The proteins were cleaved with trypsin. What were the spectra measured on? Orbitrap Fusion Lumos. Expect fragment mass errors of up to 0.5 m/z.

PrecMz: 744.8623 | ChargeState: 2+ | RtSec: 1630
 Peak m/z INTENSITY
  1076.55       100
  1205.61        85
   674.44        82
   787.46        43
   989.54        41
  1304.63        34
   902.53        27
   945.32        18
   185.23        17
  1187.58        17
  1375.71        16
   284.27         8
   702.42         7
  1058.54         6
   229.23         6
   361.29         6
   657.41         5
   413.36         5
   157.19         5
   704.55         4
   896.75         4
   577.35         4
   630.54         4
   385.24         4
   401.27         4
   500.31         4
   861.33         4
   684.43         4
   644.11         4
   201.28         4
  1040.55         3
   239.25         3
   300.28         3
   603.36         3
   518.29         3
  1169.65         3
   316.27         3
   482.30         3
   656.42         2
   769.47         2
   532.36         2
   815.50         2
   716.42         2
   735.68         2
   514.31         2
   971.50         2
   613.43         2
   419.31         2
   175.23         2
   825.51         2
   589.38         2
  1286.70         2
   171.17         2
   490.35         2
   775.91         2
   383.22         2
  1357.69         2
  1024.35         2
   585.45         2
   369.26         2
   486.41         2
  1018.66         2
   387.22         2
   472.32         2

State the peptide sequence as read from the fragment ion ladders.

A neutral mass of 1487.710 Da follows from the precursor at m/z 744.8623 with charge 2+.

Reading the y ions from the C-terminus, with water plus a proton (19.018) as the start:
y1 175.23: +156.21 = R
y(n) 361.29: +186.06 = perhaps W, or A + D, or E + G, or S + V (order unknown)
y(n) 490.35: +129.06 = E
y(n) 577.35: +87.00 = S
y(n) 674.44: +97.09 = P
y(n) 787.46: +113.02 = L/I
y(n) 902.53: +115.07 = D
y(n) 989.54: +87.01 = S
y(n) 1076.55: +87.01 = S
y(n) 1205.61: +129.06 = E
y(n) 1304.63: +99.02 = V
y(n) 1375.71: +71.08 = A
The gap from the last y ion to the whole peptide (MH+) is 113.01, which corresponds to L/I

b series, read from the N-terminus, starting from a proton (1.007):
b2 185.23: +184.22 = perhaps A + L/I, or P + S (order unknown)
b3 284.27: +99.04 = V
b4 413.36: +129.09 = E
b5 500.31: +86.95 = S
b7 702.42: +202.11 = perhaps A + M, or D + S, or T + T (order unknown)
b8 815.50: +113.08 = L/I

So far the sequence reads LAVESSDLPSE<gap 186.06>R, with masses in place of the unread parts. L = Leu or Ile.

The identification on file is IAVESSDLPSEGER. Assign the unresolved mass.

GE accounts for the 186.06 gap (calc. 186.064).
Total: 1487.710 Da calculated, 1487.710 Da from the precursor.

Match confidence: high
Explained peaks: 175.23 [y1], 361.29 [y3], 490.35 [y4], 577.35 [y5], 674.44 [y6], 787.46 [y7], 902.53 [y8], 989.54 [y9], 1076.55 [y10], 1205.61 [y11], 603.36 [y11(2+)], 1304.63 [y12], 1375.71 [y13], 185.23 [b2], 284.27 [b3], 413.36 [b4], 500.31 [b5], 702.42 [b7], 815.50 [b8], 656.42 [y6-18], 657.41 [y6-17], 769.47 [y7-18], 971.50 [y9-18], 1058.54 [y10-18], 1187.58 [y11-18], 1357.69 [y13-18], 482.30 [b5-18], 684.43 [b7-18]